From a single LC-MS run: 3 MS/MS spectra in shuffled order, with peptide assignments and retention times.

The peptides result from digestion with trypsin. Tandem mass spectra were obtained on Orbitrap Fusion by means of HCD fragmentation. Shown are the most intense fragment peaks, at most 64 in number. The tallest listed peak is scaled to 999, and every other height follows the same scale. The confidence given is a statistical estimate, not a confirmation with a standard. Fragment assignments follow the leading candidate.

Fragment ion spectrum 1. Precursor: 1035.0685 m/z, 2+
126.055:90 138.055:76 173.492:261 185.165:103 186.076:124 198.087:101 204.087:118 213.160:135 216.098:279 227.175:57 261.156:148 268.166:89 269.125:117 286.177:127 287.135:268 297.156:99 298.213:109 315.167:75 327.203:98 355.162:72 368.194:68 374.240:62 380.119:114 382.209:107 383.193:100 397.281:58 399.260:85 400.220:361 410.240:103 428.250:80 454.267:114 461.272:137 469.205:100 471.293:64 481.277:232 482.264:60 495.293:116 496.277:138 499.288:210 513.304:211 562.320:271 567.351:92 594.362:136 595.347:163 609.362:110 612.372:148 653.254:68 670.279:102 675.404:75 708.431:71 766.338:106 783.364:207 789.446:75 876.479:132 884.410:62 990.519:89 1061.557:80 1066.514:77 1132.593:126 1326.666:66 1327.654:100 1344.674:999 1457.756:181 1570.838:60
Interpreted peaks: {"261.156": "y3", "374.240": "y4", "461.272": "y5", "562.320": "y6", "675.404": "y7", "789.446": "y8", "876.479": "y9", "990.519": "y10", "1061.557": "y11", "1132.593": "y12", "1344.674": "y14", "1457.756": "y15", "1570.838": "y16", "213.160": "b2", "327.203": "b3", "428.250": "b4", "499.288": "b5", "612.372": "b6", "1326.666": "y14-18", "1327.654": "y14-17", "410.240": "b4-18", "481.277": "b5-18", "482.264": "b5-17", "594.362": "b6-18", "595.347": "b6-17", "708.431": "b7-17", "185.165": "a2", "471.293": "a5", "198.087": "internal NT-18", "216.098": "internal NT", "227.175": "internal LL", "268.166": "internal TAL-18", "269.125": "internal NTA-18", "286.177": "internal TAL", "287.135": "internal NTA", "297.156": "internal VNT-18", "298.213": "internal ALL", "315.167": "internal VNT", "355.162": "internal PDAA", "399.260": "internal TALL", "400.220": "internal NTAL", "469.205": "internal PDAAN"}
Leading candidate: LVNTALLPDAANSNITSIGGK
Confidence in the match: near certain
tR = 51.1 min

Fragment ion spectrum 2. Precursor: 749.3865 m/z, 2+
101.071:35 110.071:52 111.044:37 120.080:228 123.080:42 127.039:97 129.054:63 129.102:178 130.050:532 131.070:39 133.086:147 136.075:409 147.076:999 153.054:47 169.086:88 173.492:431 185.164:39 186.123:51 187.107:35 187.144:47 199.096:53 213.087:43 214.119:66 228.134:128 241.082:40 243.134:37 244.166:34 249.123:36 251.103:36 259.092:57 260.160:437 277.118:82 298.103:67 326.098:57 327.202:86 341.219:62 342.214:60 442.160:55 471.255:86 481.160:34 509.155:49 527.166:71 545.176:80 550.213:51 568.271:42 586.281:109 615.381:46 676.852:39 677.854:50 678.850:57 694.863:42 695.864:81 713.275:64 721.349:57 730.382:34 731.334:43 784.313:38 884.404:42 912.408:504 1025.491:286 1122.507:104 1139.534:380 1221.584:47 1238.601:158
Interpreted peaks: {"147.076": "y1", "260.160": "y2", "342.214": "b4", "471.255": "b5", "586.281": "b6", "912.408": "b8", "1025.491": "b9", "1139.534": "b10", "1238.601": "b11", "130.050": "y1-17", "243.134": "y2-17", "341.219": "y3-18", "568.271": "b6-18", "731.334": "b7-18", "1122.507": "b10-17", "1221.584": "b11-17", "186.123": "internal NV-28", "214.119": "internal NV", "228.134": "internal LN", "327.202": "internal LNV", "442.160": "internal DYY", "101.071": "immonium Q", "136.075": "immonium Y"}
Leading candidate: KAAAEDYYLNVIQ
Confidence in the match: near certain
tR = 48.9 min

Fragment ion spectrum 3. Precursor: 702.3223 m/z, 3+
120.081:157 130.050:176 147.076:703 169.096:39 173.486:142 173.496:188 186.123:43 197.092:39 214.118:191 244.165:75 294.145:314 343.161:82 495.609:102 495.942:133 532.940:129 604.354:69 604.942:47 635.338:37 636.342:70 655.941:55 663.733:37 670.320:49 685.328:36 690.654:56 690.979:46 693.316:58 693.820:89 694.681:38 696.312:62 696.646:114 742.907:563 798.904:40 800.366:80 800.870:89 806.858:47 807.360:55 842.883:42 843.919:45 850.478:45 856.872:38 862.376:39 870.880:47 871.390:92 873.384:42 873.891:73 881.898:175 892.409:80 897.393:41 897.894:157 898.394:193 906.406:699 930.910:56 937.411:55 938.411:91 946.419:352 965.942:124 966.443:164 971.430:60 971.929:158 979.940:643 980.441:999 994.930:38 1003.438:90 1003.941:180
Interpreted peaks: {"147.076": "y1", "294.145": "y2", "873.384": "y8", "800.366": "y14^2", "881.898": "y15^2", "946.419": "y16^2", "1003.438": "y17^2", "214.118": "b2", "343.161": "b3", "806.858": "b13^2", "870.880": "b15^2", "906.406": "b16^2", "979.940": "b17^2", "130.050": "y1-17", "937.411": "y16-18^2", "994.930": "y17-17^2", "197.092": "b2-17", "862.376": "b15-17^2", "897.393": "b16-18^2", "897.894": "b16-17^2", "971.430": "b17-17^2", "186.123": "a2", "696.312": "precursor-18^3", "696.646": "precursor-17^3", "120.081": "immonium F", "800.870": "y14^2 M+1", "807.360": "b13^2 M+1", "898.394": "b16-17^2 M+1", "980.441": "b17^2 M+1", "1003.941": "y17^2 M+1"}
Leading candidate: VNEYSFLNHQHQDAGAFQ
Confidence in the match: near certain
tR = 42.7 min